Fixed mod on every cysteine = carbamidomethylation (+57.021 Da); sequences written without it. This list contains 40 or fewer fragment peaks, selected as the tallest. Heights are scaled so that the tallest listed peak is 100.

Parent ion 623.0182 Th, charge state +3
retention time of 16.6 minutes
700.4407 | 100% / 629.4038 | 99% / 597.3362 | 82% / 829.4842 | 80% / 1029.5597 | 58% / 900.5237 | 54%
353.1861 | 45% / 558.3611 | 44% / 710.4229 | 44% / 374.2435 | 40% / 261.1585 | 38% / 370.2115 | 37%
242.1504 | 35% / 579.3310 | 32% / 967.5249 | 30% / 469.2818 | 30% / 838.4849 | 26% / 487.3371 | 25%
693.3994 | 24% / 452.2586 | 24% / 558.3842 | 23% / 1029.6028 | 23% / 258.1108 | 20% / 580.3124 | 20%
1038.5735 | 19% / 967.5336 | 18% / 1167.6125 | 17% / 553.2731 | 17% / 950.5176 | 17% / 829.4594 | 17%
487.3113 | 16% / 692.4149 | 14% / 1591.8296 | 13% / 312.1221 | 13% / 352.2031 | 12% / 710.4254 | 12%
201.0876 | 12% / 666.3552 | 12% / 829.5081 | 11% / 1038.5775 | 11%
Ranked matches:
1) QLQVQIQEAEAAALLGGK, probability 0.99
Mods: none; Theoretical neutral mass: 1866.0211 Da; Backbone bonds with an ion: 13 of 17; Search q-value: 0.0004; Measured neutral mass: 1866.033 Da
Assignments: 201.0876: int(EA), 242.1504: b2, 258.1108: int(QE), 261.1585: y3, 352.2031: b3-H2O, 353.1861: b3-NH3, 370.2115: b3, 374.2435: y4, 452.2586: b4-NH3, 469.2818: b4, 558.3611: y6, 579.3310: b5-H2O, 580.3124: b5-NH3, 597.3362: b5, 629.4038: y7, 692.4149: b6-H2O, 693.3994: b6-NH3, 700.4407: y8, 710.4229: b6, 829.4842: y9, 838.4849: b7, 900.5237: y10, 967.5249: b8, 1029.5597: y11, 1038.5735: b9, 1167.6125: b10

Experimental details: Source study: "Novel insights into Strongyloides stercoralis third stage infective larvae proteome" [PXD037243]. Origin (species): Strongyloides stercoralis. The study characterises the proteome of Strongyloides stercoralis infective third-stage larvae (iL3) cultured from the stool of an infected person. Identified proteins were annotated by GO and InterPro terms and screened for low homology and predicted B-cell epitopes to propose serodiagnostic candidates. There is no comparison between conditions. Conditions of this sample: material: infective third-stage larvae (iL3); time: 3 days agar plate culture; extract: RapiGest SF in TEAB lysate, tryptic digest. Cleaved with trypsin. Acquired on TripleTOF 5600.